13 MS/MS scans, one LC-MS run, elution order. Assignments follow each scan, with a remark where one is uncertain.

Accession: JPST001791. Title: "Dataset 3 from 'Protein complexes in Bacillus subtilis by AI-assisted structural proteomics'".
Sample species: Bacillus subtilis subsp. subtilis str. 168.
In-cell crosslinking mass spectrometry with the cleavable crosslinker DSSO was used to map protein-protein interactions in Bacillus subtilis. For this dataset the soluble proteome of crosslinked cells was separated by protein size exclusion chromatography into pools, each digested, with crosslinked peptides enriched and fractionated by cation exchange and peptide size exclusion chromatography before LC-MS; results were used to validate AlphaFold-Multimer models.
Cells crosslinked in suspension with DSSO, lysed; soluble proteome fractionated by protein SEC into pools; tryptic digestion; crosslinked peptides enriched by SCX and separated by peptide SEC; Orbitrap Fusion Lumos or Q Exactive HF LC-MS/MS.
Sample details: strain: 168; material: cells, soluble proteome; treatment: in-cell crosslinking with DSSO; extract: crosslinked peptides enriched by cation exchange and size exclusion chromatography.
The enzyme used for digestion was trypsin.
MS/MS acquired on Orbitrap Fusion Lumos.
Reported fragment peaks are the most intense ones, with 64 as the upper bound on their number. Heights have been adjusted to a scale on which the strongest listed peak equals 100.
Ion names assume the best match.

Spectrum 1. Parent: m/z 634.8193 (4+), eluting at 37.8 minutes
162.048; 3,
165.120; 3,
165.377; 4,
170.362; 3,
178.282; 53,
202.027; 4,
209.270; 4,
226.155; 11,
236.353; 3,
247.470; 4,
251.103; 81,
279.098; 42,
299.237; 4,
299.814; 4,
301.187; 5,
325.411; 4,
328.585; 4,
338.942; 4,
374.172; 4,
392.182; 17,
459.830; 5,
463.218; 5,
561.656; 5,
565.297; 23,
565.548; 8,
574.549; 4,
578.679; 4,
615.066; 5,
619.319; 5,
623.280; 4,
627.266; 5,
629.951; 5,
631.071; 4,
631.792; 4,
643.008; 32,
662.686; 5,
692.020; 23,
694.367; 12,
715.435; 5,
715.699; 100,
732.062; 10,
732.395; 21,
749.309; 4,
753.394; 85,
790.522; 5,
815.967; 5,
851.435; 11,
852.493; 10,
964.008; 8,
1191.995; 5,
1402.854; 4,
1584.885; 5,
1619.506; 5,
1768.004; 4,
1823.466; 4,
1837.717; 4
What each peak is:
226.155 y2-H2O
251.103 a2
279.098 b2
301.187 y3
374.172 b3-H2O
392.182 b3
463.218 b4
565.297 y20⁴⁺
565.548 y20⁴⁺ isotope
643.008 y17³⁺
692.020 y18³⁺
715.435 y7
715.699 y19³⁺
753.394 y20³⁺
851.435 y15²⁺
852.493 y8
964.008 y17²⁺
First choice: DYIAM(+15.99)PKPNM(+15.99)YQSLHTTVIGPK
How sure: 90%
Molecular formula: C113H178N28O34S2
Share of listed intensity explained: 66%
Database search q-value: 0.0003
Protein: GTP pyrophosphokinase (relA, O54408)
Organism: Bacillus subtilis
Order not shown by the fragments: D1-Y2, P6-K7, P8-L14, T16-I19, G20-K22

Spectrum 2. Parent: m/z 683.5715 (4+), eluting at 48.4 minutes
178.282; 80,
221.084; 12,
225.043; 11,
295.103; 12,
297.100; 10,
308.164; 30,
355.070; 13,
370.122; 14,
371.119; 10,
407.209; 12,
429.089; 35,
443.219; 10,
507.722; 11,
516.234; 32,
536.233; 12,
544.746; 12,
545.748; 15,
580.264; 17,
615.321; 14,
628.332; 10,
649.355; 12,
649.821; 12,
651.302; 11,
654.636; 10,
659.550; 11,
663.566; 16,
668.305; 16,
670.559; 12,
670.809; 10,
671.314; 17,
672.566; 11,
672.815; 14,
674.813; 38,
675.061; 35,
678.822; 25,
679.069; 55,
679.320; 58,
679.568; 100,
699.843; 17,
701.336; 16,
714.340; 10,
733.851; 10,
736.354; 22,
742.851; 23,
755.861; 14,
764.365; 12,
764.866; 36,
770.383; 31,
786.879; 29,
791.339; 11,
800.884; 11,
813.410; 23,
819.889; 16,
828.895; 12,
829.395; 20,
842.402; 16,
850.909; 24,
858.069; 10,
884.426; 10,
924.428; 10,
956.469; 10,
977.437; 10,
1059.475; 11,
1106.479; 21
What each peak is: none made
First choice: no confident match

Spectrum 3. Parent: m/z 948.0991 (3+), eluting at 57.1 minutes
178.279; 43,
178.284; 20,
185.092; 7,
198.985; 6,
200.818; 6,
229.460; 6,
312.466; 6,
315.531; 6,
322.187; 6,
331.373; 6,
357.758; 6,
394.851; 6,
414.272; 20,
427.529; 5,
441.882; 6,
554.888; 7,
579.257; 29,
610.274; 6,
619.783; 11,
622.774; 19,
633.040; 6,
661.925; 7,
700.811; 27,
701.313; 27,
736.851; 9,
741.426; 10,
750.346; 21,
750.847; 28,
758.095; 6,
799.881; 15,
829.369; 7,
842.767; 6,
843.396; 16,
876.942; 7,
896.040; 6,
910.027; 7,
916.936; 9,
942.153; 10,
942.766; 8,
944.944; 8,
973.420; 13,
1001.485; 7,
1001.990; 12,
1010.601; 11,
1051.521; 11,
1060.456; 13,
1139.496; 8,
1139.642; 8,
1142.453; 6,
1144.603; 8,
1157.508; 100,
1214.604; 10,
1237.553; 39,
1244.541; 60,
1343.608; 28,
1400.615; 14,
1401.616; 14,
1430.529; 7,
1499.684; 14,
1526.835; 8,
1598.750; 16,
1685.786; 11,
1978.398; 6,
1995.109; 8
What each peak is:
185.092 int(SP)
322.187 y2
579.257 y10²⁺
610.274 b10-H2O²⁺
622.774 y11²⁺
700.811 b11²⁺
701.313 b11²⁺ isotope
750.346 b12²⁺
750.847 b12²⁺ isotope
799.881 b13²⁺
829.369 y6
843.396 b14²⁺
973.420 y8
1060.456 y9
1139.496 y10-H2O
1157.508 y10
1237.553 b10
1244.541 y11
1343.608 y12
1400.615 b11
1401.616 b11 isotope
1499.684 b12
1598.750 b13
1685.786 b14
First choice: RMIETFQDSEYVVSPSGSC[+71.0371]TTMFR
How sure: 90%
Protein: Lactate utilization protein A (lutA, O07020)
Organism: Bacillus subtilis

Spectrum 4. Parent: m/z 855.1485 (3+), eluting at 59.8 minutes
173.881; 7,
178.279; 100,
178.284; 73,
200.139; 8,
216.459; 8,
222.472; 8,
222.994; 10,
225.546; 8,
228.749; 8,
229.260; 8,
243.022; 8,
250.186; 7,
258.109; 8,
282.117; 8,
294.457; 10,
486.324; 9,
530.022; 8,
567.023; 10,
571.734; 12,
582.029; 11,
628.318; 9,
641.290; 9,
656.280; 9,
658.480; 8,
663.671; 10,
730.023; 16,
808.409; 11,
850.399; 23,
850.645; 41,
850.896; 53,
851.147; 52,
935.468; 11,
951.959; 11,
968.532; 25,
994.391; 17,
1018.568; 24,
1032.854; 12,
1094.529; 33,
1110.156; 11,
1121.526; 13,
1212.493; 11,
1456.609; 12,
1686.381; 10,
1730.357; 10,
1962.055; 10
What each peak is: none made
First choice: none found

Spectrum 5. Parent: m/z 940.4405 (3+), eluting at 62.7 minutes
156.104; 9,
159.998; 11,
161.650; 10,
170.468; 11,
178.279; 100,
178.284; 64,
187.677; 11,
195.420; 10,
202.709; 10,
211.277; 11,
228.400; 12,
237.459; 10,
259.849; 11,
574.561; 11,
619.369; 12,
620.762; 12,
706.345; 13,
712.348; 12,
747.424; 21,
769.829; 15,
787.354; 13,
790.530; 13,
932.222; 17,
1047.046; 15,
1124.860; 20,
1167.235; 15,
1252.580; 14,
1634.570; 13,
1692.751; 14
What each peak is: none made
First choice: unidentified

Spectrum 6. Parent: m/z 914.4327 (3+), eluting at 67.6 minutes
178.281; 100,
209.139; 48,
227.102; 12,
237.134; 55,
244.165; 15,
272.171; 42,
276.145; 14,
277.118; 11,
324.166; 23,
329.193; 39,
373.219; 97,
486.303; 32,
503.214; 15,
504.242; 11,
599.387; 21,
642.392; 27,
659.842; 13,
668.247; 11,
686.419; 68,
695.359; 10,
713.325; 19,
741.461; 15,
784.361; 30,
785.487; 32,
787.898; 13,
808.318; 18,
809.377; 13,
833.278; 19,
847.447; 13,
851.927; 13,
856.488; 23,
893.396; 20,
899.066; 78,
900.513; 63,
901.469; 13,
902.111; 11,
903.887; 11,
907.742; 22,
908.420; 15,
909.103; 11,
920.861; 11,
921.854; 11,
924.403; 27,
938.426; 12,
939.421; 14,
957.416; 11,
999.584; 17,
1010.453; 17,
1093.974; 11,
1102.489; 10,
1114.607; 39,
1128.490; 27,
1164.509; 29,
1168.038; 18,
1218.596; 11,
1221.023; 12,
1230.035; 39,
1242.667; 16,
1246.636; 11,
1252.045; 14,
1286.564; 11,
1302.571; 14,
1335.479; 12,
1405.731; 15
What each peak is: none made
First choice: unknown

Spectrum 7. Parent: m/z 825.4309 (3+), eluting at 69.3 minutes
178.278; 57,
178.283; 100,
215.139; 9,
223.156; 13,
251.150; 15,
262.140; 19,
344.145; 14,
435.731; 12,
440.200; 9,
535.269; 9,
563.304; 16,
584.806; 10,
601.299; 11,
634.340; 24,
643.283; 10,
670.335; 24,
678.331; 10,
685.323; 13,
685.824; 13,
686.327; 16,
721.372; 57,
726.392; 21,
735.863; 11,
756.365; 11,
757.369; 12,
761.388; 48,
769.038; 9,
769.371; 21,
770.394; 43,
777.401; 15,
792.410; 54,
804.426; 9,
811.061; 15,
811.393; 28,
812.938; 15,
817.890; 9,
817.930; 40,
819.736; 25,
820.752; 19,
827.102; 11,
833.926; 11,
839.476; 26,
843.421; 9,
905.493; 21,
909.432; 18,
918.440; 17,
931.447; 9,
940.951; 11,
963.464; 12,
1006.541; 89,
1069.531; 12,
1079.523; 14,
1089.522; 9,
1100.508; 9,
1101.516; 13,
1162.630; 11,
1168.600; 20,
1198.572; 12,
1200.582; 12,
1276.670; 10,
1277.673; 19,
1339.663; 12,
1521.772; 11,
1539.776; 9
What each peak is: none made
First choice: not identified

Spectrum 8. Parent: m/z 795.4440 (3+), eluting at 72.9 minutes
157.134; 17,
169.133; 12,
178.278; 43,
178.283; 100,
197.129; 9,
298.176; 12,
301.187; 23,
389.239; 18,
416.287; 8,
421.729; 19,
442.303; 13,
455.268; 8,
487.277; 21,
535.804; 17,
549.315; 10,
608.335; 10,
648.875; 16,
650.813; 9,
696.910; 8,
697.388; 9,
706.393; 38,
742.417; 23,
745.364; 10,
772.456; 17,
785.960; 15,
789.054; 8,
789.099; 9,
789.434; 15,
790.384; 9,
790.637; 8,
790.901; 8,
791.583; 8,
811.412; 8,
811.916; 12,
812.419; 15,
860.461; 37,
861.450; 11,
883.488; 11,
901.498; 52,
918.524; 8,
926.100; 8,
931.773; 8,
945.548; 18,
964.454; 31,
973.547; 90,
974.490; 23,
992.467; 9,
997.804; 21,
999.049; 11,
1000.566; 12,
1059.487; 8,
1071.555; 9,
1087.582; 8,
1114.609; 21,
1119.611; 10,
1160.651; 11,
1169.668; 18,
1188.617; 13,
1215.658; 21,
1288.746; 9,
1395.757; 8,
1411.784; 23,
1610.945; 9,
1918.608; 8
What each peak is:
169.133 b3-H2O²⁺
416.287 y4
421.729 y8-H2O²⁺
648.875 b12²⁺
696.910 b13-NH3²⁺
789.099 p-H2O³⁺
789.434 p-NH3³⁺
860.461 y8
974.490 y9
1071.555 y20²⁺
1087.582 y10
1119.611 y21-NH3²⁺
1188.617 y11
First choice: KLLEIPSDVTVTLNDNNTVAVK picked at isotope +1
How sure: 30%

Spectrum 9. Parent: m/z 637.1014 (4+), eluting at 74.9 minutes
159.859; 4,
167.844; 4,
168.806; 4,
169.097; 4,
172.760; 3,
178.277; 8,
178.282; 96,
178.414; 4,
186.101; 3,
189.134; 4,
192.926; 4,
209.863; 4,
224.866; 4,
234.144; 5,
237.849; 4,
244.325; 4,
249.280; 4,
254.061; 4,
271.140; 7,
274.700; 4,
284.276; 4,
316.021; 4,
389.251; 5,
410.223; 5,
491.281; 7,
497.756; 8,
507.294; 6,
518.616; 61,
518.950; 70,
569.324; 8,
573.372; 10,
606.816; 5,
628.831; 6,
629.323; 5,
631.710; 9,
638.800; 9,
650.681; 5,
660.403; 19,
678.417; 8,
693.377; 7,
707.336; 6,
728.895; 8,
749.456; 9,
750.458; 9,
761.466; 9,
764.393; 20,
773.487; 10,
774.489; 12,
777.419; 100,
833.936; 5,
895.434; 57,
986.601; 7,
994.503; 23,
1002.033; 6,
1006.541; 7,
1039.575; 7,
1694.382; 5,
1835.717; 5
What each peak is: none made
First choice: unknown

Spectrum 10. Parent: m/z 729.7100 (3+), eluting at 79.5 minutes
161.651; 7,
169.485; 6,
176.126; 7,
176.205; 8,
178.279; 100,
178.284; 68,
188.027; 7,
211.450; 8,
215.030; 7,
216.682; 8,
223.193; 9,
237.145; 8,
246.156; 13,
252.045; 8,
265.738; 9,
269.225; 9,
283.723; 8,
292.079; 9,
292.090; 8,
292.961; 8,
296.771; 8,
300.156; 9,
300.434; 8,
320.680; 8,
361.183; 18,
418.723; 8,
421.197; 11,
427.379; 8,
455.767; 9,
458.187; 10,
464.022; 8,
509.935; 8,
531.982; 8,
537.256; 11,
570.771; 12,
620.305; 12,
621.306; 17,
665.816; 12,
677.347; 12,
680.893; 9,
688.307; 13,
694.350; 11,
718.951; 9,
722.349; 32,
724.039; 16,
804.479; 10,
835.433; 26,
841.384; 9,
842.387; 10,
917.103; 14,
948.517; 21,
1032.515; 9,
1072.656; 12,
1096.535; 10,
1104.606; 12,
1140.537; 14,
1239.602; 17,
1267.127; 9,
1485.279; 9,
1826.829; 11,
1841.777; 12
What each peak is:
246.156 y2
300.156 int(IEG)
361.183 y3
421.197 b7²⁺
570.771 b10²⁺
620.305 b11²⁺
621.306 y5
694.350 b6
722.349 y6
724.039 p-NH3³⁺
835.433 y7
841.384 b7
842.387 b7 isotope
948.517 y8
1104.606 y10
1140.537 b10
1239.602 b11
First choice: HLNTDLM(+15.99)IEGVLLTM(+15.99)LDAR
How sure: 99%
Molecular formula: C93H159N25O31S2
Share of listed intensity explained: 32%
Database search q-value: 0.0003
Protein: Sporulation initiation inhibitor protein Soj (soj, P37522)
Organism: Bacillus subtilis
Order not shown by the fragments: H1-L6, I8-E9, M15-L16, A18-R19

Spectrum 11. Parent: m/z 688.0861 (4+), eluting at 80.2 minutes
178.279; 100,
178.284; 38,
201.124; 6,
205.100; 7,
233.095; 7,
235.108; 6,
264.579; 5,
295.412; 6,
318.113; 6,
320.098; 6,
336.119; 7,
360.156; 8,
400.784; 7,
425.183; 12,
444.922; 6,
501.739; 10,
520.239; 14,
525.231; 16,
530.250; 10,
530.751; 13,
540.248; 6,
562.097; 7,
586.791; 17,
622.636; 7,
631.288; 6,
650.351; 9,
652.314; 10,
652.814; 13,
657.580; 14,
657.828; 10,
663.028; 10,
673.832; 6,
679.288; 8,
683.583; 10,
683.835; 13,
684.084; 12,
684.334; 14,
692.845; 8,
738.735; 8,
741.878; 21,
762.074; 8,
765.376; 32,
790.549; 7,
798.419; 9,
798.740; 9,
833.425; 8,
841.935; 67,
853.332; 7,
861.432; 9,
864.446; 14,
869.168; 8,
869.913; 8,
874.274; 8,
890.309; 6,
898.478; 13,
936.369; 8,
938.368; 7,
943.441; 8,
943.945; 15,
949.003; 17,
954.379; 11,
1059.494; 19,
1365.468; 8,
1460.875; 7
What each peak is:
205.100 a2
233.095 b2
520.239 int(KDEF)
650.351 y5
679.288 b8
683.583 p-H2O⁴⁺
683.835 p-NH3⁴⁺
684.084 p-NH3⁴⁺ isotope
684.334 p-NH3⁴⁺ 2nd isotope
741.878 y12²⁺
765.376 y6
798.419 y13²⁺
833.425 y14-NH3²⁺
841.935 y14²⁺
853.332 b9
864.446 y7
869.913 b17²⁺
898.478 y15²⁺
936.369 b10-H2O
943.441 b18²⁺
943.945 b18²⁺ isotope
949.003 y16²⁺
954.379 b10
First choice: MTGAGFGGC[+71.0371]TISIVKDEFVDDFIQK
How sure: 90%
Protein: Galactokinase (galK, P39574)
Organism: Bacillus subtilis

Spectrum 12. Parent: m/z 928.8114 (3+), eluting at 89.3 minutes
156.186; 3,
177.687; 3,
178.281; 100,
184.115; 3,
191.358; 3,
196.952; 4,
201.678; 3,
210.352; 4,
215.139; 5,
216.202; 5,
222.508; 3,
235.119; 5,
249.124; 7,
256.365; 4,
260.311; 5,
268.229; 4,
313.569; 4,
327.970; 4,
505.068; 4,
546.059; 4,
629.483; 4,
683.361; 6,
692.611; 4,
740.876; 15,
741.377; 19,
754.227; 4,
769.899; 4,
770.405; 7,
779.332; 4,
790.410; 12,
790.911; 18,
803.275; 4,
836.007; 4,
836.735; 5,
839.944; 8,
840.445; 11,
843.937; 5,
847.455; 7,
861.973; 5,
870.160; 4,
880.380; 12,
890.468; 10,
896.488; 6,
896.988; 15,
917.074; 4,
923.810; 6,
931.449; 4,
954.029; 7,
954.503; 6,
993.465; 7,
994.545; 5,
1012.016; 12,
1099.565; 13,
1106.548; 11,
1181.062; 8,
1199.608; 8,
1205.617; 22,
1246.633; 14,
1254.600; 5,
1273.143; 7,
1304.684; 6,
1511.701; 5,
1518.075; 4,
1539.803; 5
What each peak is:
249.124 b4-NH3²⁺
740.876 b12²⁺
741.377 b12²⁺ isotope
769.899 y13²⁺
770.405 y13²⁺ isotope
779.332 y6
790.410 b13²⁺
790.911 b13²⁺ isotope
839.944 b14²⁺
840.445 b14²⁺ isotope
880.380 y7
890.468 y22³⁺
896.488 b15²⁺
993.465 y8
994.545 b17-H2O²⁺
1099.565 b9
1106.548 y9
1205.617 y10
1246.633 b10
1304.684 y11
First choice: DLREELITEFPHVVLLTSDESWR
How sure: 90%
Molecular formula: C125H194N32O40
Share of listed intensity explained: 40%
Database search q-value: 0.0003
Protein: Uncharacterized protein YpiF (ypiF, P54391)
Organism: Bacillus subtilis
Order not shown by the fragments: L2-E9, P11-H12, S18-R23

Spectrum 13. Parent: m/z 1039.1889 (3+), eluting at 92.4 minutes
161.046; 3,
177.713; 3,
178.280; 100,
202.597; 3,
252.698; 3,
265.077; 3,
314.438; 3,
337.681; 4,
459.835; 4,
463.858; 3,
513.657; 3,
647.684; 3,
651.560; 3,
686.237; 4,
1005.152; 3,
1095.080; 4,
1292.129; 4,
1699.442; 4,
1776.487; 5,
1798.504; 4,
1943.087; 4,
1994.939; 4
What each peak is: none made
First choice: unknown